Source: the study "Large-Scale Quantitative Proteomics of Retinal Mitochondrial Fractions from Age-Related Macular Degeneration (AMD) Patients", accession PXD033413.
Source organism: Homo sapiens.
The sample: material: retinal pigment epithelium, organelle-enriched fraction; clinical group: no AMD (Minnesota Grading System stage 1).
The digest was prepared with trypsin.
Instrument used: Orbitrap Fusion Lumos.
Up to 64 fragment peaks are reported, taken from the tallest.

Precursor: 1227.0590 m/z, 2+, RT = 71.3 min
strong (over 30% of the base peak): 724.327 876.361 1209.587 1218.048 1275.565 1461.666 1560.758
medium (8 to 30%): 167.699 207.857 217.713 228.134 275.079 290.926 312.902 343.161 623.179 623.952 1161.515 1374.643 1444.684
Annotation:
y6 724.327
y11 1161.515
y12 1275.565
y13 1374.643
y14 1461.666
y15 1560.758
b2 228.134
b3 343.161
b7-NH3 876.361
precursor-H2O++ 1218.048
internal C[+57.0215]N 275.079
Peptide matches: {"QVDLC[+57.0215]NYVSVNGATAHPHIEND": 0.90}
PTMs: carbamidomethylation on C5
Precursor neutral mass: 2452.103 Da
Cleavage: one end was not made by the enzyme
Stretches of unproven order: Q1-V2, L4-Y7, G12-H16, P17-D22